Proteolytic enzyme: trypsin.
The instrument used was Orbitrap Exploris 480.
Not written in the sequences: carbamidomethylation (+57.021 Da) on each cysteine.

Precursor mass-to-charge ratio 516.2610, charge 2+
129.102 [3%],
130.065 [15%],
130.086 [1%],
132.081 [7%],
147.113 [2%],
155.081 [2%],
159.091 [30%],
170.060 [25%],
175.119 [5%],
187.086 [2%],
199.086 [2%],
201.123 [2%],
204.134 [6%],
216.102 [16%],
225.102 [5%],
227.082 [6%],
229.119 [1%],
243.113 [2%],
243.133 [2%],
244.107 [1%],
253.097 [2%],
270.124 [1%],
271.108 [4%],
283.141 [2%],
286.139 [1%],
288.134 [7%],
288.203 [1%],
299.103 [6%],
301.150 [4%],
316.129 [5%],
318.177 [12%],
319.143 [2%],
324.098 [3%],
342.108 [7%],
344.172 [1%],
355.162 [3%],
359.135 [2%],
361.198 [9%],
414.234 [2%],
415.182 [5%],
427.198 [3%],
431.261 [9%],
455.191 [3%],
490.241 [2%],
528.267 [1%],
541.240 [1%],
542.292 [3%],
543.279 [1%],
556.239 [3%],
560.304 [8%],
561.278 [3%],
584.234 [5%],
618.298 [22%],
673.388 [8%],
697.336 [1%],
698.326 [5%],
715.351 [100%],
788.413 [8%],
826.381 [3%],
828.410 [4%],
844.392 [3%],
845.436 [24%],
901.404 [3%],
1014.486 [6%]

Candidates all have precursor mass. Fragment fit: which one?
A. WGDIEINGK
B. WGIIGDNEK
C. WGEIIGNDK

A, WGDIEINGK.

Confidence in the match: near certain, 99%
Annotated peaks:
  129.102 y1-H2O
  130.086 y1-NH3
  147.113 y1
  159.091 W immonium
  204.134 y2
  244.107 b2
  286.139 int GDI
  301.150 y3-NH3
  318.177 y3
  359.135 b3
  414.234 y4-NH3
  415.182 int GDIE
  431.261 y4
  542.292 y5-H2O
  543.279 y5-NH3
  560.304 y5
  673.388 y6
  788.413 y7
  828.410 y8-NH3
  845.436 y8